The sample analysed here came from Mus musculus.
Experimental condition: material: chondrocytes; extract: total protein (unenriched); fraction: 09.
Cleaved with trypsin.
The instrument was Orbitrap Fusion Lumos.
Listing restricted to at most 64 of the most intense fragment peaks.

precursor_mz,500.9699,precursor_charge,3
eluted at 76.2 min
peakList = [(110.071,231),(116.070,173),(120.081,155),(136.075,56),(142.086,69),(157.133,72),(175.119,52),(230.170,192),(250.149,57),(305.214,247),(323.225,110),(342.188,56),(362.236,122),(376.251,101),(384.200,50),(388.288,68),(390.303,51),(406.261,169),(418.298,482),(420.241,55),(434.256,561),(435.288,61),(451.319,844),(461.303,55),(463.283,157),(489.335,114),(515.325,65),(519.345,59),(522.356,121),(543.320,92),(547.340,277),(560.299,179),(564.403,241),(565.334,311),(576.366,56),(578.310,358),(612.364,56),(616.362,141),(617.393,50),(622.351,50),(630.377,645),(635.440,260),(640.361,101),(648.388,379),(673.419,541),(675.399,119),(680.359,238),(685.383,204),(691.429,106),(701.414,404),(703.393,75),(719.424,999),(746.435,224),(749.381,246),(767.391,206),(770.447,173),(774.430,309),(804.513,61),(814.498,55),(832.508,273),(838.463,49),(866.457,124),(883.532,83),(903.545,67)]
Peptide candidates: {"(+304.21)-LM(+15.99)DSVALK(+304.21)": 0.99}
Mods: a TMTpro tag on the N-terminus, oxidation on M2 and a TMTpro tag on K8; Precursor error: +0.0 ppm; Species: Mus musculus; Measured neutral mass: 1499.888 Da
Identified fragments: 451.319 (y1), 564.403 (y2), 635.440 (y3), 418.298 (b1), 565.334 (b2), 680.359 (b3), 767.391 (b4), 866.457 (b5), 804.513 (y5-NH3), 616.362 (b3-CH4SO), 703.393 (b4-CH4SO), 749.381 (b4-H2O), 390.303 (a1), 838.463 (a5), 305.214 (cleaved tag)